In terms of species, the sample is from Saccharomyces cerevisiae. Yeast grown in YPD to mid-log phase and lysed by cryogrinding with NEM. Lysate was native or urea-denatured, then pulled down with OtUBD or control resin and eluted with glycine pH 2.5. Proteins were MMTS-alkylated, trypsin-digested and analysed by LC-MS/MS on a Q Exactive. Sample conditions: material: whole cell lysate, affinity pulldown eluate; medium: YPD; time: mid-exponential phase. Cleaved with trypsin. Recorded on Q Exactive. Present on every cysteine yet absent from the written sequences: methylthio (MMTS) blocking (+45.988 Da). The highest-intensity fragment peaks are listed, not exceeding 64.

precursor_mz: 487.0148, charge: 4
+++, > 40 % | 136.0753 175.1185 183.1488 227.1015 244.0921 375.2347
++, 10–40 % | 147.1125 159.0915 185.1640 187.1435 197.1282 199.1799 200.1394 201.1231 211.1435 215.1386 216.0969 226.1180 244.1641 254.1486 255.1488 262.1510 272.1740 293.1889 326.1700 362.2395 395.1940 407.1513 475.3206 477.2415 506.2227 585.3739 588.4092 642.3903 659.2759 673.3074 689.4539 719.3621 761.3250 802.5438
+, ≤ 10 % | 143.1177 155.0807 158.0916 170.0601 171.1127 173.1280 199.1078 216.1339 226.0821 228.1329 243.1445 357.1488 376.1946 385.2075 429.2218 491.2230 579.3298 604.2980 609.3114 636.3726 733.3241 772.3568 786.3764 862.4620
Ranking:
1) NKWDDLNEQLTLLSKK, 99%
Molecular formula: C86H141N23O28
Theoretical neutral mass: 1944.0316 Da
Cleavages seen: 10 of 15
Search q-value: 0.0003
Species: Saccharomyces cerevisiae
Observed mass: 1944.030 Da
Explained peaks:
147.1125,y(1)
159.0915,imm. W
226.1180,b(2)-NH3
243.1445,b(2)
362.2395,y(3)
429.2218,b(3)
475.3206,y(4)
588.4092,y(5)
659.2759,b(5)
689.4539,y(6)
772.3568,b(6)
802.5438,y(7)